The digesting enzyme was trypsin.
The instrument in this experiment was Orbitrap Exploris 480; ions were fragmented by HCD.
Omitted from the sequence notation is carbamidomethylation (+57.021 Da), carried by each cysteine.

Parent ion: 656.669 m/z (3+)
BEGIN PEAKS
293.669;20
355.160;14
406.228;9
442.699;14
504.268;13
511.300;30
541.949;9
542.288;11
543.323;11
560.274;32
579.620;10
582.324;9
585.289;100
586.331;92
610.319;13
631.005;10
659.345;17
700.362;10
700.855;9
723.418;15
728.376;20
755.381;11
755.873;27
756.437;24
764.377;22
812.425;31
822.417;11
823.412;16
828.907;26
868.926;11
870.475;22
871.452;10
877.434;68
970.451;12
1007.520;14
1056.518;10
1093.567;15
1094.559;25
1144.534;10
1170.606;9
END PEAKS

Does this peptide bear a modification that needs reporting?
No, none to report.

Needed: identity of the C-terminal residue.
Lysine, written K.

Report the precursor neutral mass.
1966.985 Da, calculated as (m/z − 1.00728) × 3.

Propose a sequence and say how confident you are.
LTPEQTQYHFLSGFTAK
Posterior probability: 99%

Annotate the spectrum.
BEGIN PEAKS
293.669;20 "?"
355.160;14 "internal PEQ"
406.228;9 "?"
442.699;14 "?"
504.268;13 "y9++"
511.300;30 "?"
541.949;9 "?"
542.288;11 "?"
543.323;11 "?"
560.274;32 "?"
579.620;10 "?"
582.324;9 "?"
585.289;100 "y15+++"
586.331;92 "?"
610.319;13 "y6+"
631.005;10 "?"
659.345;17 "?"
700.362;10 "y12++"
700.855;9 "?"
723.418;15 "y7+"
728.376;20 "?"
755.381;11 "y13-H2O++"
755.873;27 "y13-NH3++"
756.437;24 "?"
764.377;22 "y13++"
812.425;31 "?"
822.417;11 "?"
823.412;16 "?"
828.907;26 "y14++"
868.926;11 "y15-NH3++"
870.475;22 "y8+"
871.452;10 "?"
877.434;68 "y15++"
970.451;12 "?"
1007.520;14 "y9+"
1056.518;10 "?"
1093.567;15 "?"
1094.559;25 "?"
1144.534;10 "?"
1170.606;9 "y10+"
END PEAKS